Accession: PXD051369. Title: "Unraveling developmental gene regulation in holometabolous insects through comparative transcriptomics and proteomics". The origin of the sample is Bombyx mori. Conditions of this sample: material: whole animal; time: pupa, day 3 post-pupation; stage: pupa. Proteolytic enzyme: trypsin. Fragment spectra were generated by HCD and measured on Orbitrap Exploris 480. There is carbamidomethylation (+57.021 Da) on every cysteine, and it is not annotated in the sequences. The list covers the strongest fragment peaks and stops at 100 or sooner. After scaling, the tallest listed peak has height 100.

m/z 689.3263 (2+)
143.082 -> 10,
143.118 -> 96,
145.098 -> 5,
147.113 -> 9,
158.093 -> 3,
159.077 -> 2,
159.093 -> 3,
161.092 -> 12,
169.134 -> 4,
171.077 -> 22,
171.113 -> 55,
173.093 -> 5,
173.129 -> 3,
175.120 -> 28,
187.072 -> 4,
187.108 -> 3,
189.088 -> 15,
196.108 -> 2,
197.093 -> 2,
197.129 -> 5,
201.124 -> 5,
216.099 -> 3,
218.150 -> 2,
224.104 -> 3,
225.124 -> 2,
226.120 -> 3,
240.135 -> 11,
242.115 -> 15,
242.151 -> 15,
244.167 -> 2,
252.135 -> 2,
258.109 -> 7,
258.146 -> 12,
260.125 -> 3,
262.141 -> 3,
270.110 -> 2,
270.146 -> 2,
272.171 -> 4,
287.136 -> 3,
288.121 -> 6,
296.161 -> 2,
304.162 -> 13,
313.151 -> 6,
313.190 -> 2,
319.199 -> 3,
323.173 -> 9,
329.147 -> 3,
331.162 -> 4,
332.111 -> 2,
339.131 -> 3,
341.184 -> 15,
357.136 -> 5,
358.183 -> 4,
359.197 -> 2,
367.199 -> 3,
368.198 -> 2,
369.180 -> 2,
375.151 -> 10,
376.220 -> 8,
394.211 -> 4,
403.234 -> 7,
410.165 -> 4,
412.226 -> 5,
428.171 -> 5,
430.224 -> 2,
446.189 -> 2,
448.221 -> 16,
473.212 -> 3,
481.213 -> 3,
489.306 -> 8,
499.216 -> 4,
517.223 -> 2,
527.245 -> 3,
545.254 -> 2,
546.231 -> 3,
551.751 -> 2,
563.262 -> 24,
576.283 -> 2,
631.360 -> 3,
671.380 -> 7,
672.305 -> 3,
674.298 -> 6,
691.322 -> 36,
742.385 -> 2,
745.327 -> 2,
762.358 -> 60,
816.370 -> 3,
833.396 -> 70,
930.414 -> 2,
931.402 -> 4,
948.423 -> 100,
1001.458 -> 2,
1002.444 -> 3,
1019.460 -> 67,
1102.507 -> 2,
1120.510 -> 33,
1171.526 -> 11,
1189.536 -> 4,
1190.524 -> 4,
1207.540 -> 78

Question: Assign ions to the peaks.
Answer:
- 143.082: int. AA
- 143.118: a2+
- 145.098: int. TA-CO
- 158.093: y1-NH3+
- 159.077: int. AD-CO
- 161.092: int. ST-CO
- 171.077: int. ST-H2O
- 171.113: b2+
- 173.093: int. TA
- 175.120: y1+
- 187.072: int. AD
- 187.108: int. VS
- 189.088: int. ST
- 240.135: b3-H2O+
- 242.115: int. STA-H2O
- 258.109: int. ADA
- 258.146: b3+
- 260.125: int. STA
- 270.110: int. TAD-H2O
- 287.136: y2-NH3+
- 288.121: int. TAD
- 304.162: y2+
- 329.147: int. ADAA
- 341.184: b4-H2O+
- 359.197: b4+
- 375.151: int. STAD
- 403.234: y3+
- 527.245: b6-H2O+
- 545.254: b6+
- 546.231: y4-NH3+
- 551.751: y10-H2O++
- 563.262: y4+
- 674.298: y5-NH3+
- 691.322: y5+
- 745.327: y6-NH3+
- 762.358: y6+
- 816.370: y7-NH3+
- 833.396: y7+
- 930.414: y8-H2O+
- 931.402: y8-NH3+
- 948.423: y8+
- 1001.458: y9-H2O+
- 1019.460: y9+
- 1102.507: y10-H2O+
- 1120.510: y10+
- 1189.536: y11-H2O+
- 1190.524: y11-NH3+
- 1207.540: y11+

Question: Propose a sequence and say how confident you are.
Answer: AVSTADAAQCVER
Match confidence: very strong